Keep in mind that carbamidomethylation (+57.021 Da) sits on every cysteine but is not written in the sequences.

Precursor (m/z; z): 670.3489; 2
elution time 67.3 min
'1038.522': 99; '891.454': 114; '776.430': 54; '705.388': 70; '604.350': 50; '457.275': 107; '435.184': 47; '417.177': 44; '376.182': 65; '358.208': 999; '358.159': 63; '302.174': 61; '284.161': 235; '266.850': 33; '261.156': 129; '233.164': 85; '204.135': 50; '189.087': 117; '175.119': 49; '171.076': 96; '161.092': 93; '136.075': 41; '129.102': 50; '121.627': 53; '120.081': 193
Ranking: {"STLFDATFVPGGK": 0.99}
Molecular formula: C62H94N14O19 | Calculated mass: 1338.6820 Da | Precursor mass error: +1.0 ppm | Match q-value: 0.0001 | Protein: Catalase (ASPBRDRAFT_35995, A0A1L9UYS1) | Location: 602-614 | Residues the ladder does not order: S1-T2, G12-K13
Ions assigned:
imm. F: 120.081
y1-H2O: 129.102
a2: 161.092
b2-H2O: 171.076
b2: 189.087
y2: 204.135
y3: 261.156
b3-H2O: 284.161
b3: 302.174
y4: 358.208
FDAT internal: 435.184
y5: 457.275
y6: 604.350
y7: 705.388
y8: 776.430
y9: 891.454
y10: 1038.522

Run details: The sample was taken from Aspergillus brasiliensis CBS 101740. Recorded for this sample: strain: CBS 101740; material: conidia; treatment: untreated control; dose: 0 J/cm2. The digestion used trypsin. Note that the instrument was Q Exactive HF.